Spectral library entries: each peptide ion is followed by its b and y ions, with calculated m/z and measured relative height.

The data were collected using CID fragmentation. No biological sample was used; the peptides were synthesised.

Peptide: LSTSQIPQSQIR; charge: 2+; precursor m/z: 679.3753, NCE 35
201.123 1 b2
288.203 2 y2
302.171 1 b3
364.706 1 y6^2
389.203 1 b4
416.262 1 y3
421.248 1 y7^2
485.277 1 y8^2
503.294 4 y4
517.262 6 b5
528.793 1 y9^2
579.317 6 y10^2
622.833 1 y11^2
630.346 29 b6
631.352 9 y5
728.405 100 y6
841.489 16 y7
855.457 2 b8
942.489 1 b9
969.548 4 y8
1056.580 2 y9
1070.548 2 b10
1157.627 1 y10
1183.632 2 b11
1244.659 1 y11

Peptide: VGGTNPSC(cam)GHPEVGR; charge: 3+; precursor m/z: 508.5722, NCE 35
157.097 1 b2
175.119 1 y1
214.119 1 b3
232.140 1 y2
279.156 2 y5^2
315.166 2 b4
331.209 1 y3
347.685 1 y6^2
376.196 2 y7^2
429.209 6 b5
460.251 1 y4
484.206 3 b10^2
499.727 5 y9^2
526.262 1 b6
532.733 1 b11^2
548.254 100 y10^2
557.304 6 y5
597.254 1 b12^2
605.275 34 y11^2
613.294 1 b7
646.788 1 b13^2
655.799 5 y12^2
675.299 2 b14^2
684.310 31 y13^2
694.363 1 y6
712.820 53 y14^2
751.385 1 y7
773.325 1 b8
911.415 1 y8
967.405 1 b10
1095.500 1 y10
1193.500 1 b12

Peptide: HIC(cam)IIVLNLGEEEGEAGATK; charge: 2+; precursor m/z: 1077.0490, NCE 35
319.198 4 y3
376.219 7 y4
411.181 12 b3
447.256 11 y5
524.265 23 b4
567.329 4 b10^2
576.299 8 y6
633.320 23 y7
637.349 38 b5
696.371 3 b12^2
709.344 6 y14^2
736.417 68 b6
760.893 3 b13^2
762.363 16 y8
789.403 3 b14^2
815.420 13 y16^2
849.502 62 b7
853.925 8 b15^2
871.962 2 y17^2
891.405 30 y9
951.977 5 y18^2
953.472 1 b18^2
963.544 53 b8
1003.996 32 b19^2
1008.520 1 y19^2
1020.448 24 y10
1133.650 18 b10
1190.554 37 y12
1262.693 23 b11
1304.596 88 y13
1391.735 15 b12
1417.681 100 y14
1516.749 69 y15
1520.778 13 b13
1577.799 2 b14
1629.833 37 y16
1706.842 16 b15
1742.917 13 y17
1777.879 13 b16
1834.900 3 b17
1902.948 35 y18
1905.938 4 b18

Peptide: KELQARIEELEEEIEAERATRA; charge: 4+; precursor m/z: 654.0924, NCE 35
186.118 1 b3^2
192.119 1 y5^3
235.133 1 y6^3
246.156 1 y2
258.145 2 b2
258.812 2 y7^3
287.675 13 y5^2
301.826 1 y8^3
347.204 2 y3
352.196 4 y6^2
363.716 2 b6^2
371.229 3 b3
382.535 1 y10^3
387.714 30 y7^2
404.231 1 b10^3
418.241 3 y4
420.259 2 b7^2
425.549 1 y11^3
447.245 1 b11^3
452.236 7 y8^2
468.564 1 y12^3
484.780 2 b8^2
490.260 1 b12^3
499.287 2 b4
506.258 1 y13^3
508.778 25 y9^2
549.272 8 y14^3
549.301 8 b9^2
570.325 2 b5
573.299 25 y10^2
574.342 5 y5
592.287 2 y15^3
605.843 7 b10^2
629.981 4 y16^3
637.662 41 b16^3
637.820 41 y11^2
670.364 7 b11^2
680.676 1 b17^3
702.342 34 y12^2
703.385 10 y6
705.694 37 y18^3
726.426 7 b6
732.710 2 b18^3
734.886 9 b12^2
748.380 52 y19^3
756.389 1 b19^3
758.884 32 y13^2
774.422 3 y7
786.075 100 y20^3
790.071 3 b20^3
799.407 25 b13^2
823.405 65 y14^2
839.510 3 b7
855.949 3 b14^2
887.926 7 y15^2
920.470 8 b15^2
944.468 11 y16^2
955.989 1 b16^2
968.552 2 b8
1016.548 1 y9
1020.510 4 b17^2
1022.519 1 y17^2
1058.037 1 y18^2
1097.595 1 b9
1098.561 1 b18^2
1134.079 1 b19^2
1145.591 1 y10
1178.609 1 y20^2
1184.603 1 b20^2
1210.679 1 b10
1339.722 1 b11
1597.807 1 b13
1710.891 1 b14

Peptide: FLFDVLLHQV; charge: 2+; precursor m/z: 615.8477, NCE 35
246.145 8 y2
261.160 23 b2
305.190 1 y5^2
383.204 45 y3
408.228 6 b3
412.237 5 y7^2
493.279 11 b8^2
496.288 34 y4
523.255 16 b4
542.313 67 y9^2
557.308 100 b9^2
609.372 6 y5
622.324 6 b5
708.440 15 y6
735.408 24 b6
823.467 22 y7
848.492 35 b7
970.536 66 y8
985.551 26 b8
1083.620 2 y9
1113.609 10 b9

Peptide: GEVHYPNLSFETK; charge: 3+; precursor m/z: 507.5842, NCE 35
147.113 1 y1
187.071 5 b2
189.105 1 y3^2
212.103 1 b4^2
248.160 14 y2
262.639 4 y4^2
286.140 1 b3
306.155 11 y5^2
342.161 3 b6^2
362.697 11 y6^2
377.203 6 y3
399.182 12 b7^2
419.719 1 y7^2
423.199 2 b4
455.725 64 b8^2
468.245 4 y8^2
499.241 32 b9^2
524.271 55 y4
549.777 3 y9^2
572.775 2 b10^2
586.262 3 b5
611.304 100 y5
618.306 4 y10^2
637.296 11 b11^2
667.841 49 y11^2
683.315 1 b6
687.820 3 b12^2
724.388 17 y6
732.362 1 y12^2
797.358 15 b7
838.430 2 y7
910.442 7 b8
935.483 1 y8
997.474 1 b9
1144.542 1 b10

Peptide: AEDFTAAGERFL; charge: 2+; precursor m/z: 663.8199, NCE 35
201.087 4 b2
279.170 20 y2
316.114 13 b3
382.208 1 y7^2
435.271 47 y3
463.182 10 b4
506.267 5 y9^2
524.738 54 b10^2
564.230 43 b5
564.314 43 y4
598.273 78 b11^2
621.336 100 y5
628.301 1 y11^2
635.267 34 b6
692.373 69 y6
706.304 44 b7
763.326 54 b8
763.410 54 y7
864.457 36 y8
892.368 18 b9
1011.526 9 y9
1048.469 50 b10
1126.553 13 y10
1195.538 5 b11
1255.595 1 y11

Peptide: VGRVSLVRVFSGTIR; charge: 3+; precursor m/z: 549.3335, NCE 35
157.097 1 b2
157.103 1 b3^2
175.119 17 y1
195.129 1 y3^2
250.153 1 b5^2
267.156 1 y5^2
288.203 4 y2
306.695 1 b6^2
313.198 12 b3
340.690 1 y6^2
356.229 2 b7^2
389.251 2 y3
390.224 1 y7^2
412.267 6 b4
434.280 30 b8^2
446.272 14 y4
468.275 8 y8^2
483.814 7 b9^2
499.299 4 b5
533.304 33 y5
557.348 6 b10^2
574.351 7 y10^2
600.864 6 b11^2
612.383 21 b6
617.867 50 y11^2
629.375 18 b12^2
667.401 92 y12^2
679.899 41 b13^2
680.373 100 y6
711.451 18 b7
736.441 82 b14^2
745.452 23 y13^2
773.962 1 y14^2
779.441 36 y7
867.552 1 b8
935.542 1 y8
966.621 1 b9
1034.611 1 y9
1113.689 1 b10
1234.727 1 y11
1257.743 1 b12
1358.790 1 b13

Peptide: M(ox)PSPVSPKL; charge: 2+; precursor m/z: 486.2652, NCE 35
245.095 69 b2
260.197 12 y2
272.179 1 y5^2
320.705 8 y6^2
332.127 26 b3
357.250 74 y3
364.221 16 y7^2
412.747 12 y8^2
420.718 20 b8^2
429.180 1 b4
444.282 66 y4
528.249 28 b5
543.350 5 y5
615.281 43 b6
640.403 100 y6
712.333 6 b7
727.435 56 y7
824.488 16 y8
840.428 7 b8

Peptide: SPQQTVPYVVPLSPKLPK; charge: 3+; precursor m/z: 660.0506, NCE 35
243.176 1 y4^2
244.166 3 y2
291.702 1 y5^2
313.151 1 b3
357.250 1 y3
391.760 1 y7^2
440.287 64 y8^2
441.209 32 b4
485.345 1 y4
489.821 17 y9^2
539.355 2 y10^2
542.257 5 b5
582.397 8 y5
620.887 1 y11^2
641.325 15 b6
669.413 37 y12^2
669.429 37 y6
718.947 17 y13^2
738.378 1 b7
769.471 20 y14^2
782.513 6 y7
833.501 18 y15^2
867.993 8 b16^2
879.566 100 y8
897.530 13 y16^2
901.441 17 b8
916.519 1 b17^2
946.056 1 y17^2
978.635 6 y9
1000.510 37 b9
1077.703 1 y10
1099.578 23 b10
1196.631 1 b11
1240.766 1 y11
1309.715 1 b12
1337.819 1 y12
1396.747 1 b13
1436.888 1 y13

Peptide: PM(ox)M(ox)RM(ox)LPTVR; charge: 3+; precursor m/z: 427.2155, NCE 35
137.597 1 y2^2
175.119 8 y1
188.121 1 y3^2
236.648 14 y4^2
245.095 9 b2
274.620 6 b4^2
348.137 13 b5^2
366.707 2 y6^2
375.235 12 y3
444.758 5 y7^2
453.206 1 b7^2
472.288 100 y4
503.730 7 b8^2
518.276 38 y8^2
548.232 2 b4
553.264 6 b9^2
585.372 7 y5
591.793 34 y9^2
695.267 1 b5
732.407 2 y6
808.351 2 b6
888.508 1 y7
1006.452 1 b8

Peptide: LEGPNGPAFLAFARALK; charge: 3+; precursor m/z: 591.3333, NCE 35
243.134 12 b2
244.171 2 y4^2
260.197 1 y2
279.690 1 y5^2
300.155 2 b3
331.234 1 y3
353.224 1 y6^2
388.742 1 y7^2
397.208 1 b4
445.285 1 y8^2
487.335 1 y4
511.251 40 b5
518.819 1 y9^2
558.372 1 y5
568.273 1 b6
602.864 3 y11^2
631.374 11 y12^2
688.396 3 y13^2
705.441 1 y6
721.383 1 b14^2
736.922 20 y14^2
756.902 4 b15^2
765.433 100 y15^2
776.478 1 y7
813.444 1 b16^2
829.954 12 y16^2
883.431 1 b9
889.562 1 y8
996.515 1 b10
1036.630 1 y9
1067.552 1 b11
1204.720 1 y11
1214.620 1 b12
1261.742 1 y12
1285.658 1 b13
1375.784 1 y13
1512.796 1 b15

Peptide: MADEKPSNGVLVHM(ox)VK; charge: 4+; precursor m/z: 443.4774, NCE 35
147.113 1 y1
177.430 1 y4^3
197.112 1 y3^2
203.085 4 b2
210.453 1 y5^3
246.181 1 y2
248.148 1 y6^3
265.641 1 y4^2
281.170 1 y7^3
288.128 1 b5^2
300.177 1 y8^3
315.176 1 y5^2
318.112 2 b3
338.192 1 y9^3
371.718 4 y6^2
380.171 1 b7^2
393.217 1 y3
399.553 3 y11^3
421.252 2 y7^2
437.192 33 b8^2
447.154 1 b4
449.763 1 y8^2
465.703 1 b9^2
485.266 10 y13^3
506.784 8 y9^2
509.243 1 b14^3
515.237 1 b10^2
523.608 56 y14^3
530.276 4 y4
542.266 1 b15^3
547.287 100 y15^3
550.300 1 y10^2
571.779 2 b11^2
575.249 1 b5
598.826 4 y11^2
621.313 1 b12^2
629.344 3 y5
662.874 1 y12^2
672.302 1 b6
727.395 1 y13^2
742.428 4 y6
759.334 1 b7
763.361 1 b14^2
820.427 1 y15^2
898.518 1 y8
930.399 1 b9
1012.561 1 y9
1029.467 1 b10
1099.593 1 y10